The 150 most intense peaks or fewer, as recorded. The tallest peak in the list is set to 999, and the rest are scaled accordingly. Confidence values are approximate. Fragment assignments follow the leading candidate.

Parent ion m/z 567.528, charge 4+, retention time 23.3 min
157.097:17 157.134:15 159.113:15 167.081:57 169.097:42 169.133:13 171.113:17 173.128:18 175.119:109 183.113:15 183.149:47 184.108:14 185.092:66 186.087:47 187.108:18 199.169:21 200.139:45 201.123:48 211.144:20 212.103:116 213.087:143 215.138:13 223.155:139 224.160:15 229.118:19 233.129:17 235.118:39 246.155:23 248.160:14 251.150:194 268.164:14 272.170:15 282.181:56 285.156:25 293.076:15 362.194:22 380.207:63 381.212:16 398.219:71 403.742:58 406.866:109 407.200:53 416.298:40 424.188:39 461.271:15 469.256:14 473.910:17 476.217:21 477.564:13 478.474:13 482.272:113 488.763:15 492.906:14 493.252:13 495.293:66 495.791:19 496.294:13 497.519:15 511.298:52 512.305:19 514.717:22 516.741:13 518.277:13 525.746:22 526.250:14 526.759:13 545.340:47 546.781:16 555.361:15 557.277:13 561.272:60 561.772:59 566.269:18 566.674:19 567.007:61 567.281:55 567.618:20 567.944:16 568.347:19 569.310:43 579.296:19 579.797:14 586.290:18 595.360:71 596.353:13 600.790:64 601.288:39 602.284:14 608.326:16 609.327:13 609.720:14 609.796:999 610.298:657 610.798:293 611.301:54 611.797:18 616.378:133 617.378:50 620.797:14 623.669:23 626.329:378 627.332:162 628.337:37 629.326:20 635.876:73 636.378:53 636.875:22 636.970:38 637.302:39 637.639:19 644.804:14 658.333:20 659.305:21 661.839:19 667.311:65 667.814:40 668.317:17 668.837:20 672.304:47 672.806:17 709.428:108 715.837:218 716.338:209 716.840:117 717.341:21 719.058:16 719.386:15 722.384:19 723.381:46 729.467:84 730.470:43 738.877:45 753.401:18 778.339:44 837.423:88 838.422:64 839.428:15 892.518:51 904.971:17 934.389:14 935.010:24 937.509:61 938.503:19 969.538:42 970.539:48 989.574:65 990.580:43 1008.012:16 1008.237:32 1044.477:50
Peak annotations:
y1	175.12
y7^2	476.22
y8^2	525.75
y9^2	561.27
y10^2	609.80
y10^3	406.87
y11^2	667.31
y12^2	715.84
y12^3	477.56
b2	251.15
b3	398.22
b4	511.30
b5	626.33
b6	723.38
b6^2	362.19
b7	837.42
y4-H2O	557.28
y6-NH3^2	424.19
b3-H2O	380.21
b9-NH3^2	516.74
b11-NH3^2	600.79
a2	223.16
VS-CO internal	159.11
PA internal	169.10
AV internal	171.11
PN-CO internal	184.11
DP-CO internal	185.09
VS internal	187.11
LD-CO internal	201.12
PN internal	212.10
DP internal	213.09
LD internal	229.12
PAV internal	268.16
a2 13C	224.16
b3-H2O 13C	381.21
y10^3 13C	407.20
b4 13C	512.31
y8^2 13C	526.25
y9^2 13C	561.77
b11-NH3^2 13C	601.29
y10^2 13C	610.30
y10^2 13C2	610.80
y10^2 13C3	611.30
b5 13C	627.33
b5 13C2	628.34
y11^2 13C	667.81
y11^2 13C2	668.32
y12^2 13C	716.34
y12^2 13C2	716.84
y12^2 13C3	717.34
b7 13C	838.42
b7 13C2	839.43
Leading candidate: HIFLDPNPDPAVSW[+31.9898]AERDR (prob. 80%); else other (prob. 20%)
Measured neutral mass: 2266.083 Da

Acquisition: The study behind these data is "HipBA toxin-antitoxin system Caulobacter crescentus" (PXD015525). The sample was sourced from Caulobacter vibrioides NA1000. Sample details: strain: NA1000; material: cells; genotype: wild type; time: exponential phase; medium: PYE; extract: SCX fraction, IMAC phosphopeptide enrichment. Protease for the digest: trypsin. Mass spectrometer Q Exactive, fragmentation HCD.